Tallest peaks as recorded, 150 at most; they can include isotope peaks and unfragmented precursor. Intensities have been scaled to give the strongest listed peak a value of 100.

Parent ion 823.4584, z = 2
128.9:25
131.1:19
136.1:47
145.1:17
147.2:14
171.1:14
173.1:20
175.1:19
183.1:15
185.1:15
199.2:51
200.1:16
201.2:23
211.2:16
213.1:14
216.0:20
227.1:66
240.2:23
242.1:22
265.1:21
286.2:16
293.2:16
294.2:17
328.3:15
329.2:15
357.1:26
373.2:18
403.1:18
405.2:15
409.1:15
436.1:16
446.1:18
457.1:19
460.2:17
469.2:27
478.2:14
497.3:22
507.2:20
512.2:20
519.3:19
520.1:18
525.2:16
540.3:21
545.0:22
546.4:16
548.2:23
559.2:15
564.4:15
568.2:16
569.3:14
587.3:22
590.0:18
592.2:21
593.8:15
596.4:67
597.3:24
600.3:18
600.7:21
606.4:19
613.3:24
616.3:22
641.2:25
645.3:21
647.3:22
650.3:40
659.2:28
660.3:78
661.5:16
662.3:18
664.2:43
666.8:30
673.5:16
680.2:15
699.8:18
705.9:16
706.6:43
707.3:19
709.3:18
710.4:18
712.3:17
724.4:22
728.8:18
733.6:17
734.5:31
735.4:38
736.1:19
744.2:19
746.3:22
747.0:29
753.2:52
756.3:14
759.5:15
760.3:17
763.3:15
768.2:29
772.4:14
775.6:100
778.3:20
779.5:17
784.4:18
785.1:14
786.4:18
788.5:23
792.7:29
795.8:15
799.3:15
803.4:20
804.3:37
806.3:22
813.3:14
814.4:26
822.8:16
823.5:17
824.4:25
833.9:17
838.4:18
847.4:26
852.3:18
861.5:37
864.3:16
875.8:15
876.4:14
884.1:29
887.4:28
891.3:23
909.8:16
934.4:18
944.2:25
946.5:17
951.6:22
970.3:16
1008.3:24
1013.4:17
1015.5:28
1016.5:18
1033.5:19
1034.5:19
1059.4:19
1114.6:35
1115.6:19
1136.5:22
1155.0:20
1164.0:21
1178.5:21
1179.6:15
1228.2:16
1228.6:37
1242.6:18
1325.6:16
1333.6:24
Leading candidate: LILQYQVQPLM(+15.99)QR
P(correct): 0.90
Modified residues: oxidation on M11
Formula: C74H124N20O20S
Mass error: +0.1 ppm
Explained intensity: 14%
Cleavages seen: 7 of 12
Protein: CGLD27 family protein (Tery_4640, Q10VW3)
Position in protein: 132-144
Protein's organism: Trichodesmium erythraeum
Precursor neutral mass: 1644.902 Da
Order not shown by the fragments: L3-Q4, P9-Q12
Peak identities:
136.1,Y immonium
175.1,y1
199.2,a2
227.1,b2
613.3,b5-H2O
660.3,y5
661.5,y5 13C
759.5,b6
788.5,y6
814.4,parent-H2O(2+)
887.4,y7
1015.5,y8
1016.5,y8 13C
1178.5,y9

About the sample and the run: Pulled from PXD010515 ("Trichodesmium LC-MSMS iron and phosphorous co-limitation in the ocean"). Origin (species): Trichodesmium erythraeum IMS101. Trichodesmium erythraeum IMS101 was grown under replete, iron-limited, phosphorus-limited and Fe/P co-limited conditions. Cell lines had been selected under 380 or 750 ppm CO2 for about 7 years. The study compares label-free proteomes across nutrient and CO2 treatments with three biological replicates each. Proteins extracted, embedded in polyacrylamide tube gel, reduced, alkylated, trypsin digested, peptides extracted; label-free LC-MS/MS on Orbitrap Fusion. Conditions of this sample: strain: IMS101. Enzymatic digestion was performed using trypsin. Note that the instrument was Orbitrap Fusion. Low-resolution MS/MS; allow 0.5 m/z on fragment masses.